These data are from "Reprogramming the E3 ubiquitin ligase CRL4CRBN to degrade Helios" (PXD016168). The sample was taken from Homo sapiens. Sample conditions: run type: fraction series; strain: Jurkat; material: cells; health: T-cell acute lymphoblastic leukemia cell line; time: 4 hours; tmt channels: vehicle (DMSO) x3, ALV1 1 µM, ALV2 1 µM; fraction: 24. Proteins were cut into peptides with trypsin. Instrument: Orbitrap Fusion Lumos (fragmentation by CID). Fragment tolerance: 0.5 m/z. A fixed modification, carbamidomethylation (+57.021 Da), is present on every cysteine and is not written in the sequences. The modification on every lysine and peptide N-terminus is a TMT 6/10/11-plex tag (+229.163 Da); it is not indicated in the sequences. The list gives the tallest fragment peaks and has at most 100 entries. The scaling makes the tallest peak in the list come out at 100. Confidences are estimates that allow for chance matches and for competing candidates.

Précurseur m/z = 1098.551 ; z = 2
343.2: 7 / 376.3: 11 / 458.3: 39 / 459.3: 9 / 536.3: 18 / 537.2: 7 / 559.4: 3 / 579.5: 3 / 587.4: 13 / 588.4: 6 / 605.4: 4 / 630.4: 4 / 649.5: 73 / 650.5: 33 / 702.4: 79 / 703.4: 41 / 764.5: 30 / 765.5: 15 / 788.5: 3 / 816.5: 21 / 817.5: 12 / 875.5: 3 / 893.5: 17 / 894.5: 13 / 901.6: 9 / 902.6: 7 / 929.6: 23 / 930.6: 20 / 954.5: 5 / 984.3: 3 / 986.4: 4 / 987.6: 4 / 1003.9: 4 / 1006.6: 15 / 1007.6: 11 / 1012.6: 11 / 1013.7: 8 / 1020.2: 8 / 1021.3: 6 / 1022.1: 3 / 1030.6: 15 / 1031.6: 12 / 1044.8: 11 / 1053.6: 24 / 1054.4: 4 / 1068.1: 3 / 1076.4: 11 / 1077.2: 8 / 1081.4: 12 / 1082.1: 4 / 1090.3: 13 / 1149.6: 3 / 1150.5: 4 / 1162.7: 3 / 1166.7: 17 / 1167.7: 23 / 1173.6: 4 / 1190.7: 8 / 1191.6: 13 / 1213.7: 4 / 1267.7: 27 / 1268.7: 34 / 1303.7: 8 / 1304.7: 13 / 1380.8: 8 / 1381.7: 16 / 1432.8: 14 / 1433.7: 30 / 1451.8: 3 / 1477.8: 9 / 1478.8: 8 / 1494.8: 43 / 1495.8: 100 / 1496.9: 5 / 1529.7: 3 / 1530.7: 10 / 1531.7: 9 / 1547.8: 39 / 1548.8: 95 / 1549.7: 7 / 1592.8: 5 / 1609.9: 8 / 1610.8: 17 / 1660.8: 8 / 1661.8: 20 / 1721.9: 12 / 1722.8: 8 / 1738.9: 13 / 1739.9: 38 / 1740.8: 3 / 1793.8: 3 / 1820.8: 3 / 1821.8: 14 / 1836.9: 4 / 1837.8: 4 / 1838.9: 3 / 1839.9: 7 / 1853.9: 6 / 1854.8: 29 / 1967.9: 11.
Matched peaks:
376.3 y1 +K
536.3 y2 +C
649.5 y3 +L
764.5 y4 +D
893.5 y5 +E
1006.6 y6 +L
1166.7 y7 +C
1267.7 y8 +T
1380.8 y9 +L
1494.8 y10 +N
1609.9 y11 +D
1738.9 y12 +E
1853.9 y13 +D
343.2 b1 +I
458.3 b2 +D
587.4 b3 +E
702.4 b4 +D
816.5 b5 +N
929.6 b6 +L
1030.6 b7 +T
1190.7 b8 +C
1303.7 b9 +L
1432.8 b10 +E
1547.8 b11 +D
1660.8 b12 +L
1820.8 b13 +C
875.5 y5-H2O
1149.6 y7-NH3
1477.8 y10-NH3
1592.8 y11-NH3
1721.9 y12-NH3
1836.9 y13-NH3
1012.6 b7-H2O
1173.6 b8-NH3
1529.7 b11-H2O
1530.7 b11-NH3
559.4 a3
788.5 a5
901.6 a6
1162.7 a8
459.3 b2 13C
537.2 y2 13C
588.4 b3 13C
650.5 y3 13C
703.4 b4 13C
765.5 y4 13C
817.5 b5 13C
894.5 y5 13C
1007.6 y6 13C
1031.6 b7 13C
1478.8 y10-NH3 13C
1531.7 b11-NH3 13C
1722.8 y12-NH3 13C
1837.8 y13-NH3 13C
Best candidate: IDEDNLTCLEDLCK (99%)
PTMs: only the fixed ones
Calculated monoisotopic mass: 2195.0856 Da
Backbone bonds with an ion: 13 of 13
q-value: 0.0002
Protein's organism: Homo sapiens
Order taken from the database: none